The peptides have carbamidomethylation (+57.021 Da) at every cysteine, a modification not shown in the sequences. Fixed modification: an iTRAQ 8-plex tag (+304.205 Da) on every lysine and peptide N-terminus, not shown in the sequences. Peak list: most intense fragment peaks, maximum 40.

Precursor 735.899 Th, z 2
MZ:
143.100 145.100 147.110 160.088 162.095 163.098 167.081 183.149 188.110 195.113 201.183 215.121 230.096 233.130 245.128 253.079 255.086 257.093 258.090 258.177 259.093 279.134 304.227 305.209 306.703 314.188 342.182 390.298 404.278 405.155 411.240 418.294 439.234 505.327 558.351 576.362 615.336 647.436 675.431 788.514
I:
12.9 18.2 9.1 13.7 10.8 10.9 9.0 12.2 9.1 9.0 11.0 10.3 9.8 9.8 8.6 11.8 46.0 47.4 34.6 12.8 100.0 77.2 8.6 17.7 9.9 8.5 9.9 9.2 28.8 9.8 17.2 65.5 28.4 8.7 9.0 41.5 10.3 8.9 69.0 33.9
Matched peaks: 279.134 = y2, 404.278 = b1, 505.327 = b2, 576.362 = b3, 675.431 = b4, 788.514 = b5, 558.351 = b3-H2O, 647.436 = a4, 405.155 = int(PCF), 305.209 = cleaved tag
Peptide: VTAVIPCFPY (confidence 99%)
Mods: only the fixed ones | Molecular formula: C63[13C]7H107N14[15N]O17S | Calculated mass: 1469.7895 Da | Intensity explained: 34% | Bonds covered: 6 of 9 | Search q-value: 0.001 | Stretches of unproven order: P6-F8, P9-Y10

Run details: organism=Homo sapiens. Recorded for this sample: material: uterosacral ligament connective tissue. Cleaved with trypsin. Data were collected on Q Exactive.